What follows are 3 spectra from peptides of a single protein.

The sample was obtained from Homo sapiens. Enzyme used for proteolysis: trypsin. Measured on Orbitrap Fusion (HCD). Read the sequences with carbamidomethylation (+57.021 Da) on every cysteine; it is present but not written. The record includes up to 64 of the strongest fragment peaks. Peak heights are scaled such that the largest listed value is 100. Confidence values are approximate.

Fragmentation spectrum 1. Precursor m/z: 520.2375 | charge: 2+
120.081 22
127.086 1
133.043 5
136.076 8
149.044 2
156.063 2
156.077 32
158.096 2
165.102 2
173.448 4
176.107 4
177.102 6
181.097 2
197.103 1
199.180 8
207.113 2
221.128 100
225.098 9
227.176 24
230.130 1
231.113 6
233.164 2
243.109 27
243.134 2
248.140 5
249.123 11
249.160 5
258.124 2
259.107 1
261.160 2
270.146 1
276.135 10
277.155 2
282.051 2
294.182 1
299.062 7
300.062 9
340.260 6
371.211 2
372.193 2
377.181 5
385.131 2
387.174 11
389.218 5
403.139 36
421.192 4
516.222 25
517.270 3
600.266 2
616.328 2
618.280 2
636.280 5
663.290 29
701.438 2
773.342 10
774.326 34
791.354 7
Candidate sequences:
1. TFQFLCSH | confident, 99%
Annotation: F immonium (120.08), C(cam) immonium (133.04), y1 (156.08), a2 (221.13), y2-H2O (225.10), b2-H2O (231.11), int. FL-CO (233.16), y2 (243.11), int. FQ-CO (248.14), b2 (249.12), int. FL (261.16), int. FQ (276.14), b3 (377.18), y3-H2O (385.13), y6-H2O++ (387.17), int. QFL (389.22), y3 (403.14), int. FLC (421.19), y4 (516.22), y5 (663.29), y6-H2O (773.34), y6-NH3 (774.33), y6 (791.35)

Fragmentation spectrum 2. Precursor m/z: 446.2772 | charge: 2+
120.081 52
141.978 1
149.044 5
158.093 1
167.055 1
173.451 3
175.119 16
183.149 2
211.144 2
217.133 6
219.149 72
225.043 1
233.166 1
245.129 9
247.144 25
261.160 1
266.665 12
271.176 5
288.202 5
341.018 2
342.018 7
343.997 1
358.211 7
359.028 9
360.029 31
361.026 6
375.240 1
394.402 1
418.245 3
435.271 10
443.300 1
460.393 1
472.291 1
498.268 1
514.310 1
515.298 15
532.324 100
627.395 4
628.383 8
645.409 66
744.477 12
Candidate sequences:
1. FVLPFLR | confident, 99%
Annotation: F immonium (120.08), y1-NH3 (158.09), y1 (175.12), int. LP-CO (183.15), int. LP (211.14), int. PF-CO (217.13), a2 (219.15), int. FL-CO (233.17), int. PF (245.13), b2 (247.14), int. FL (261.16), y4++ (266.67), y2-NH3 (271.18), y2 (288.20), int. LPF (358.21), y3-NH3 (418.25), y3 (435.27), y4-H2O (514.31), y4-NH3 (515.30), y4 (532.32), y5-NH3 (628.38), y5 (645.41), y6 (744.48)

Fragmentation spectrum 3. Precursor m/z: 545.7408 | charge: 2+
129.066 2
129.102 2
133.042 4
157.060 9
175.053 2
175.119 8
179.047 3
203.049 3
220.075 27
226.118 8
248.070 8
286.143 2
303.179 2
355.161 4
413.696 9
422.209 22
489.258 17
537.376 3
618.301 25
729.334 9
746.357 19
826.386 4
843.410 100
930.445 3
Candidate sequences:
1. CSPQEWQR | confident, 99%
Annotation: a1 (133.04), y1 (175.12), a2 (220.08), int. PQ (226.12), b2 (248.07), y2 (303.18), int. PQE (355.16), y6-NH3++ (413.70), y6++ (422.21), y3 (489.26), y4 (618.30), y5-NH3 (729.33), y5 (746.36), y6-NH3 (826.39), y6 (843.41), y7 (930.45)

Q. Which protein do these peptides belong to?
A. Gem-associated protein 4 (GEMIN4, P57678).

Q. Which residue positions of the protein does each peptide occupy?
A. FVLPFLR (655-661), CSPQEWQR (864-871), TFQFLCSH (918-925).

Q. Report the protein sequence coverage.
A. The protein has 1058 residues and they cover 23 of them (2%).